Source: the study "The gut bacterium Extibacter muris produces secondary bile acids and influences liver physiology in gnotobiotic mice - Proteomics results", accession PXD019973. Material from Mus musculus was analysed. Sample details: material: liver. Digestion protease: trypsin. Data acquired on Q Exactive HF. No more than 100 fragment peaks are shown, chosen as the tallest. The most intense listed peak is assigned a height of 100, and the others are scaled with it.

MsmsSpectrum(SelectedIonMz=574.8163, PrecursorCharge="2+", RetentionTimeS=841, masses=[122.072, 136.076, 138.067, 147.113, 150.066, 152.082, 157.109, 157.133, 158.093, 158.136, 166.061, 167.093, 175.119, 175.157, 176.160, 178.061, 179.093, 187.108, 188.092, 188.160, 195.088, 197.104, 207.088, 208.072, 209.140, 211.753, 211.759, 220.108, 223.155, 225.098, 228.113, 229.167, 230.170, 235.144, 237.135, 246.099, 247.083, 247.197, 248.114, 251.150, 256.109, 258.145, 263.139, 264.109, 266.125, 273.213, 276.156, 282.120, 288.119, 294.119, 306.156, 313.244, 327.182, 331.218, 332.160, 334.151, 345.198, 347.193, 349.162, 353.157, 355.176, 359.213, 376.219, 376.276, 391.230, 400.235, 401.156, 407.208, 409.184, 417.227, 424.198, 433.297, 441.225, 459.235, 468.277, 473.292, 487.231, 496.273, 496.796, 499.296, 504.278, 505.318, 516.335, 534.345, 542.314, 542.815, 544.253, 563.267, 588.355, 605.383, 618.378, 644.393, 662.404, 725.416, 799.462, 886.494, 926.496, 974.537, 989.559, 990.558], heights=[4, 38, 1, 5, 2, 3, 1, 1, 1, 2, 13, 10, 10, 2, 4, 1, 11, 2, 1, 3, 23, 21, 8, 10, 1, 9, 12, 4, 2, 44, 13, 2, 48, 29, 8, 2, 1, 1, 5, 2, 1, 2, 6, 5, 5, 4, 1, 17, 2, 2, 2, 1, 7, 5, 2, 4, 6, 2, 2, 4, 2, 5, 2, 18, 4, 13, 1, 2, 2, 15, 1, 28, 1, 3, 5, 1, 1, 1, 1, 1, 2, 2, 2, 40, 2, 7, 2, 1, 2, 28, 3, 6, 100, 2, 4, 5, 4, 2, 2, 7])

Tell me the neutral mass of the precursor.
Taking the proton mass 1.00728 off the m/z and then multiplying by 2 gives 1147.618 Da.

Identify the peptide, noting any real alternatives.
YVSHGATGK(+229.16) 99%

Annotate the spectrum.
376.276 -> y1, 433.297 -> y2, 534.345 -> y3, 605.383 -> y4, 662.404 -> y5, 799.462 -> y6, 400.235 -> y6++, 886.494 -> y7, 263.139 -> b2, 487.231 -> b4, 544.253 -> b5, 516.335 -> y3-H2O, 588.355 -> y4-NH3, 644.393 -> y5-H2O, 391.230 -> y6-H2O++, 332.160 -> b3-H2O, 235.144 -> a2, 459.235 -> a4, 167.093 -> internal HG-CO, 187.108 -> internal VS, 195.088 -> internal HG, 197.104 -> internal SH-CO, 207.088 -> internal SH-H2O, 225.098 -> internal SH, 264.109 -> internal SHG-H2O, 266.125 -> internal HGA, 282.120 -> internal SHG, 353.157 -> internal SHGA, 136.076 -> Y immonium, 230.170 -> cleaved tag

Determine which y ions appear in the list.
y1, y2, y3, y4, y5, y6 and y7.